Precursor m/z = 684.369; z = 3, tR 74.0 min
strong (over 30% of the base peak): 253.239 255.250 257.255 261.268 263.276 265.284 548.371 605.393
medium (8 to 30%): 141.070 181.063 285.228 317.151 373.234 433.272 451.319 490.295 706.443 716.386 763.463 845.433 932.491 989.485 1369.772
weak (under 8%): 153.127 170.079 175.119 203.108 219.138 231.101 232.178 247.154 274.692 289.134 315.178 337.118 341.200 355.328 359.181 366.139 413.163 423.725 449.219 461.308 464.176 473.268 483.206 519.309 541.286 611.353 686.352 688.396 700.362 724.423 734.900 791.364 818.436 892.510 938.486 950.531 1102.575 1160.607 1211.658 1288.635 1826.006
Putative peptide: (+304.21)-QGPEESGLGEGTGPK(+304.21) [confident]
Elemental formula: C75[13C]14H145N19[15N]4O31 | Calculated monoisotopic mass: 2050.0828 Da | Intensity explained: 25% | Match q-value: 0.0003 | Order not shown by the fragments: P3-E4, S6-G7
Identified fragments:
451.319  y1
548.371  y2
274.692  y2^2+
605.393  y3
706.443  y4
763.463  y5
892.510  y6
433.272  b1
490.295  b2
716.386  b4
845.433  b5
989.485  b7
1102.575  b8
1288.635  b10
373.234  y5-18^2+
932.491  y7-17
473.268  b2-17
688.396  a4

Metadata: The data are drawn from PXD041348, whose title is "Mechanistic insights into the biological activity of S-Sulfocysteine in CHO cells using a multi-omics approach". Sample origin: Cricetulus griseus. Conditions of this sample: run type: fraction series; strain: CHO-K1 GS; material: cells; extract: tryptic peptides, high pH reversed-phase fraction; fraction: fraction 1. Digested with trypsin. Spectra were acquired on timsTOF Pro.